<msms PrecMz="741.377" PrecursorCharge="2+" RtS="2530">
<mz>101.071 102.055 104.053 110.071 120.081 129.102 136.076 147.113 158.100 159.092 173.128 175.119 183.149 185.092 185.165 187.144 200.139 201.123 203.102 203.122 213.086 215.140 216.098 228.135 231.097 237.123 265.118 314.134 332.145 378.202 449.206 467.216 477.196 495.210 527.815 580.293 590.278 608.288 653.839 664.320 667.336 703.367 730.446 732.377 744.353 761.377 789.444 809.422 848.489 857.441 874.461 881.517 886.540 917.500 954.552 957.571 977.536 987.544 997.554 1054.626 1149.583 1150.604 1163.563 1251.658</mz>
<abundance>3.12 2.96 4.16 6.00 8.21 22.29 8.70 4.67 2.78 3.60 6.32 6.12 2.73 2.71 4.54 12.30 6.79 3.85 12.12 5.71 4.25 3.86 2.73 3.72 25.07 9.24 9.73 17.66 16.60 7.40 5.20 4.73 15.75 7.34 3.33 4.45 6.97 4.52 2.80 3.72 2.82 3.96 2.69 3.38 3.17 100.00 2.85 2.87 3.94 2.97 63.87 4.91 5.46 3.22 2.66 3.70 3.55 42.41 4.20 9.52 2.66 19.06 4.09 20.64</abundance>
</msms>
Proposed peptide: TETYILPSWICR, 0.99
Calculated monoisotopic mass: 1480.7384 Da | From protein: PDZ/DHR/GLGF domain protein (Amuc_0175, B2ULX5) | Species: Akkermansia muciniphila | Measured neutral mass: 1480.739 Da
What each peak is:
mz,ion
102.055,immonium E
136.076,immonium Y
159.092,immonium W
175.119,y1
185.092,int. PS
203.102,a2
213.086,b2-H2O
231.097,b2
237.123,int. TY-CO
265.118,int. TY
314.134,b3-H2O
332.145,b3
378.202,int. TYI
467.216,a4
477.196,b4-H2O
495.210,b4
590.278,b5-H2O
608.288,b5
664.320,y5
703.367,b6-H2O
732.377,p-H2O++
744.353,y6-NH3
761.377,y6
857.441,y7-NH3
874.461,y7
987.544,y8
1150.604,y9
1251.658,y10

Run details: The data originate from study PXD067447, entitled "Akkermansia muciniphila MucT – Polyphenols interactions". Origin (species): Akkermansia muciniphila ATCC BAA-835. Sample details: strain: MucT (ATCC BAA-835); material: cells; medium: basal medium; treatment: vehicle control; time: 21 h. Proteins were digested with trypsin. Fragmentation: HCD; instrument: Orbitrap Exploris 480.